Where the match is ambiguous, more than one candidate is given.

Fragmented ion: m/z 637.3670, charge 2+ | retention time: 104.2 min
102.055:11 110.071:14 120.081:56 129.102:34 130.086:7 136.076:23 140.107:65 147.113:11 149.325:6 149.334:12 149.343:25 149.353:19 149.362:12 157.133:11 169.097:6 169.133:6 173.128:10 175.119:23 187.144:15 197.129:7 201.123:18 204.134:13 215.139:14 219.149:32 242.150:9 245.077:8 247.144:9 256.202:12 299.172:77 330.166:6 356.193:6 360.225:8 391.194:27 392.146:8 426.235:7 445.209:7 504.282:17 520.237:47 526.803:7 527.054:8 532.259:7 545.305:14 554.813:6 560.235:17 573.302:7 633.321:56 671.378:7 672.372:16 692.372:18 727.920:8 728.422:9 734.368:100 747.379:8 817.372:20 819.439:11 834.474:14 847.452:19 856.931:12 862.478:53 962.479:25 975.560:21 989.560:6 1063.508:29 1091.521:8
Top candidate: GGK[Propionyl]IGLFGGAGVGK (confidence 90%)
Modified residues: propionylation on K3 | Monoisotopic mass: 1272.7190 Da | Mass error: +0.3 ppm | Backbone bonds with an ion: 7 of 13 | Taxon: Homo sapiens | Observed mass: 1272.719 Da
Peak assignments: imm F at 120.081, y1-H2O at 129.102, y1-NH3 at 130.086, y1 at 147.113, y2 at 204.134, b3 at 299.172, y4 at 360.225, b12-H2O 2+ at 526.803, y7 at 545.305, y8 at 692.372, y10 at 862.478, y11 at 975.560

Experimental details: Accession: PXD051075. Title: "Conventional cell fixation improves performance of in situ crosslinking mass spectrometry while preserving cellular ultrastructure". Organisms in this study: Escherichia coli and Homo sapiens. The sample: strain: A549; material: cells; treatment: 4% formaldehyde fixation; dose: 1 mM labeling reagent; time: 30 min labeling; medium: Ham's F-12K with 10% FBS. Peptides were generated by digestion with trypsin. Fragmentation: HCD; instrument: Orbitrap Eclipse.